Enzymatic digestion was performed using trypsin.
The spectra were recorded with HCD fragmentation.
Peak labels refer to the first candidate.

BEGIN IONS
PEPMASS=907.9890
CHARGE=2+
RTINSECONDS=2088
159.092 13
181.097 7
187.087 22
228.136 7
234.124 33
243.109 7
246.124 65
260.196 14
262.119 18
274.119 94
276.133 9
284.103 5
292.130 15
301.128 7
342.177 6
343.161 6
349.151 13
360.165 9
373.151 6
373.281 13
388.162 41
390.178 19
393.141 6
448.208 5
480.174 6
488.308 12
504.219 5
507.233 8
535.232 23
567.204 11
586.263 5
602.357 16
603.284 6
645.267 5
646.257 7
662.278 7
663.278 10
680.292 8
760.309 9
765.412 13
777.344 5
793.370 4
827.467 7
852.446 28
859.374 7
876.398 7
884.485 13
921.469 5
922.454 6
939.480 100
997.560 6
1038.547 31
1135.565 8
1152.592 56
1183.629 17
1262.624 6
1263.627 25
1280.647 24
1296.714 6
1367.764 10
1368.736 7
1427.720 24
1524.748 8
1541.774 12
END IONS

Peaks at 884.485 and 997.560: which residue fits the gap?
The two peaks differ by 113.075; this matches leucine or isoleucine (L/I), residue mass 113.084.

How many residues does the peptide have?
Residue count: 17.

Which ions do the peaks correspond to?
{"274.119": "b2-H2O", "1183.629": "y11", "292.130": "b2", "349.151": "b3", "884.485": "y8", "1367.764": "y13", "827.467": "y7", "1296.714": "y12", "997.560": "y9"}

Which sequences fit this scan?
#1 YQGVAIGEIGPLNINEK: confident

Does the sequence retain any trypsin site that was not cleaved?
Missed sites: 0.

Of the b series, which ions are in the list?
b2 and b3.